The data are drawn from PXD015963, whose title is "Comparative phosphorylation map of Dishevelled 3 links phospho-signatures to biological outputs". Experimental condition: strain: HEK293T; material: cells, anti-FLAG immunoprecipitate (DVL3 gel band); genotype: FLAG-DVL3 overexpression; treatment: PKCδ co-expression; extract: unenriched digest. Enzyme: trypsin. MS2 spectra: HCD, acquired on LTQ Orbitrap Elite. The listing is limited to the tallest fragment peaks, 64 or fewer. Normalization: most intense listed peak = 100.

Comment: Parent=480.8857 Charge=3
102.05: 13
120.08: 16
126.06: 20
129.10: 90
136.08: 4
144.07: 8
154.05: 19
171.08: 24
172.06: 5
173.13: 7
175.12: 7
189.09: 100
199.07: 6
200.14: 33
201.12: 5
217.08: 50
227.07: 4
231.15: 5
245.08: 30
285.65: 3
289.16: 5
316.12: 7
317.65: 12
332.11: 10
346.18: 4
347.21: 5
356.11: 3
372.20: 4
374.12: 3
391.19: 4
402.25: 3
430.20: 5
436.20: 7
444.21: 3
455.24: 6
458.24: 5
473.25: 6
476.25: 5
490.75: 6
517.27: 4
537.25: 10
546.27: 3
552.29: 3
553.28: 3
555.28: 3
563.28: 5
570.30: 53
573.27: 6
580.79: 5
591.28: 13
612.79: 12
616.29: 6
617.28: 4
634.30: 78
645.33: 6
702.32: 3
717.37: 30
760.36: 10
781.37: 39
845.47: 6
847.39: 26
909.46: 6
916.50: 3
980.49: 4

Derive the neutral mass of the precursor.
From (m/z − 1.00728) × 3 we get 1439.635 Da.

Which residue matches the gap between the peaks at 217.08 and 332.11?
The gap amounts to 115.03; the matching residue is aspartate (D) at residue mass 115.03.

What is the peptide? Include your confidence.
SEDEAKFPTM(+15.99)NR 99%

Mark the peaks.
102.05	imm. E
120.08	imm. F
175.12	y1
189.09	a2
199.07	b2-H2O
200.14	AK internal
217.08	b2
227.07	ED-H2O internal
245.08	ED internal
285.65	y5-CH4SO^2+
289.16	y2
316.12	DEA internal
317.65	y5^2+
332.11	b3
347.21	AKF internal
356.11	EDE-H2O internal
372.20	y3-CH4SO
374.12	EDE internal
391.19	y6^2+
436.20	y3
444.21	DEAK internal
455.24	y7^2+
473.25	y4-CH4SO
476.25	EAKF internal
490.75	y8^2+
537.25	y4
546.27	y9-H2O^2+
555.28	y9^2+
570.30	y5-CH4SO
580.79	y10-CH4SO^2+
612.79	y10^2+
616.29	y5-H2O
617.28	y5-NH3
634.30	y5
717.37	y6-CH4SO
781.37	y6
845.47	y7-CH4SO
909.46	y7
916.50	y8-CH4SO
980.49	y8

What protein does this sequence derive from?
Protein kinase C delta type (PRKCD, Q05655), residues 133 to 144.

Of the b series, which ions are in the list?
b2 and b3.

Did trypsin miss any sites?
1 skipped, after K6.